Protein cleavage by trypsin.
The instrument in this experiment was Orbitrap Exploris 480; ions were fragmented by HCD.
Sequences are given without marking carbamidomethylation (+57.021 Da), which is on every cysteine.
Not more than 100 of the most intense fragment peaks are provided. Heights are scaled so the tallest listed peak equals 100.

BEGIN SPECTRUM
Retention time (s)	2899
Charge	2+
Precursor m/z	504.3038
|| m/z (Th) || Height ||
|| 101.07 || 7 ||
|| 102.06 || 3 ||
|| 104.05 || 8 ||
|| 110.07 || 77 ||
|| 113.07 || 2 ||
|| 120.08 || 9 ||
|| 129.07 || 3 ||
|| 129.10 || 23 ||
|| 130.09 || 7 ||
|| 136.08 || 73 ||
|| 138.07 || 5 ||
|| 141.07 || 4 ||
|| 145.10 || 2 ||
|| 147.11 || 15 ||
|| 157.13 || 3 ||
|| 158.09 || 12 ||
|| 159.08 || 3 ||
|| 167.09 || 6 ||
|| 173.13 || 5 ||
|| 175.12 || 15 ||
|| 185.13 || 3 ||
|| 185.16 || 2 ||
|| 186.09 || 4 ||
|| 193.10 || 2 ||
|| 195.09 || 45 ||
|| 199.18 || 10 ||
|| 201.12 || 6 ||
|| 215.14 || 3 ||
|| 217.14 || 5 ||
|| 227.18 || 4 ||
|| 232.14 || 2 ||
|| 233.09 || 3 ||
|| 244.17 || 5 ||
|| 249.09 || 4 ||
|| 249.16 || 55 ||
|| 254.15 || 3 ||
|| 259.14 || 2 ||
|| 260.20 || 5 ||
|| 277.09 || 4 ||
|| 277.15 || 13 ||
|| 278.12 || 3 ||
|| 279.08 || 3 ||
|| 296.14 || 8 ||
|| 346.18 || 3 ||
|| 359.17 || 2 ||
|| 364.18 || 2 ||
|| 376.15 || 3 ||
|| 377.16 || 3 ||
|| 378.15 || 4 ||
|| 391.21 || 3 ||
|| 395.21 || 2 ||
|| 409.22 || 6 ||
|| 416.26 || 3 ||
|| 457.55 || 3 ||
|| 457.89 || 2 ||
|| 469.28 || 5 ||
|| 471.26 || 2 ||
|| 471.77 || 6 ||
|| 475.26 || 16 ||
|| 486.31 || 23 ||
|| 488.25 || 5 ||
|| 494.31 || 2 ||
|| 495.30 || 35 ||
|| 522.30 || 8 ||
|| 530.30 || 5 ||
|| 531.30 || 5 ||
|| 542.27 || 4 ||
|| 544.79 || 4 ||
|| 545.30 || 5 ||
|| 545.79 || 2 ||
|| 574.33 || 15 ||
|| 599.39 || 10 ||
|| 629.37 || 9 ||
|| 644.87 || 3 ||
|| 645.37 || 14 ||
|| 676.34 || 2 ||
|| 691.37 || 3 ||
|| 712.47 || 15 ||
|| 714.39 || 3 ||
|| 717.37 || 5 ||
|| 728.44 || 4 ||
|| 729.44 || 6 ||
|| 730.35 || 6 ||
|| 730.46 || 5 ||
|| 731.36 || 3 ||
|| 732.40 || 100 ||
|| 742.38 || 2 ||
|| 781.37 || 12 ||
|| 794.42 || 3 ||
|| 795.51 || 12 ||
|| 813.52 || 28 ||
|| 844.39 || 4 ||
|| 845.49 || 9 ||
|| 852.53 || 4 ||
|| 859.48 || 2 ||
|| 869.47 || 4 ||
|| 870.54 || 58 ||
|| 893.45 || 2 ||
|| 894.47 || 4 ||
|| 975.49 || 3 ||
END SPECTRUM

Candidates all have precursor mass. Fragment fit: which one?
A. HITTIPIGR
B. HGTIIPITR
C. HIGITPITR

Best fit: B

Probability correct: 99%
Fragment matches:
| m/z | ion |
|---|---|
| 110.07 | H immonium |
| 158.09 | y1-NH3 |
| 167.09 | a2 |
| 175.12 | y1 |
| 195.09 | b2 |
| 259.14 | y2-NH3 |
| 296.14 | b3 |
| 391.21 | b4-H2O |
| 409.22 | b4 |
| 469.28 | y4-NH3 |
| 486.31 | y4 |
| 494.31 | a5 |
| 495.30 | parent-H2O++ |
| 522.30 | b5 |
| 599.39 | y5 |
| 712.47 | y6 |
| 795.51 | y7-H2O |
| 813.52 | y7 |
| 852.53 | y8-H2O |
| 870.54 | y8 |
Likely interfering peptide: M[Oxidation]EVVNALGR/2 at m/z 502.76, with y2 232.14, b2 277.09, b3 376.15, y4 416.26, y5 530.30, y6 629.37, y7 728.44